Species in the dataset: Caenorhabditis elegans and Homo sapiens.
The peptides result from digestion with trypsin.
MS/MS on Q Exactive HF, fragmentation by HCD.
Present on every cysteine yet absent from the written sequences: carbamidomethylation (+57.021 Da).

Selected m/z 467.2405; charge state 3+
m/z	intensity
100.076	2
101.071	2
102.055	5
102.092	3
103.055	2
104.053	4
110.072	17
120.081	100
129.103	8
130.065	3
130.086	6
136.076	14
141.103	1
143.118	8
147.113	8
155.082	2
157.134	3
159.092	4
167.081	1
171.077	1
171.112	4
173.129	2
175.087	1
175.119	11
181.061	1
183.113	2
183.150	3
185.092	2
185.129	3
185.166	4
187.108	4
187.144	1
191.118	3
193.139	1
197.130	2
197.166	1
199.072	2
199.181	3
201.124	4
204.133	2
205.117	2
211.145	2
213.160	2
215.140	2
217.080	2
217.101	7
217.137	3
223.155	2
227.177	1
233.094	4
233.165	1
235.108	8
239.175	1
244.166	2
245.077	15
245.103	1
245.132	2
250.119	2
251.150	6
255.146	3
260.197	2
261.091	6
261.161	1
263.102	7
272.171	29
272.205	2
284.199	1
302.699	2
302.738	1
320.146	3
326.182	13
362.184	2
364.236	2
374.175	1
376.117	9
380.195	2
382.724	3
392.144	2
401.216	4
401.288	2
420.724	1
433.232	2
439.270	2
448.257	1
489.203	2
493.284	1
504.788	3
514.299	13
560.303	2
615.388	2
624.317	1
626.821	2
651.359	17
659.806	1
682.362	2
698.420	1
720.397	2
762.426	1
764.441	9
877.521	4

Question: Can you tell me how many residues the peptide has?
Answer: Residues: 11.

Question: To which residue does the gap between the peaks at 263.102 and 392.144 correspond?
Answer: The peaks are 129.042 apart, matching glutamate (E) with residue mass 129.043.

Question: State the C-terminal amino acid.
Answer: Residue: arginine (R).

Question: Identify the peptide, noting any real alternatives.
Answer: FDEMLLHLEPR
Chance of being right: 99%

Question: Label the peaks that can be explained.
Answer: E immonium (102.055), M immonium (104.053), H immonium (110.072), F immonium (120.081), y1 (175.119), int. LL-CO (199.181), int. DE-CO (217.080), int. ML-CO (217.137), int. LH-CO (223.155), int. LL (227.177), int. EM-CO (233.094), a2 (235.108), int. DE (245.077), int. ML (245.132), int. LH (251.150), y2-NH3 (255.146), int. EM (261.091), b2 (263.102), y2 (272.171), y5(2+) (326.182), int. HLE-H2O (362.184), int. LLH (364.236), int. EML (374.175), int. DEM (376.117), int. HLE (380.195), y6(2+) (382.724), b3 (392.144), y3 (401.216), y7(2+) (439.270), int. DEML (489.203), y8(2+) (504.788), y4 (514.299), y9-H2O(2+) (560.303), y10(2+) (626.821), y5 (651.359), y6 (764.441), y7 (877.521)

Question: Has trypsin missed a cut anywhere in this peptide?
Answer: No.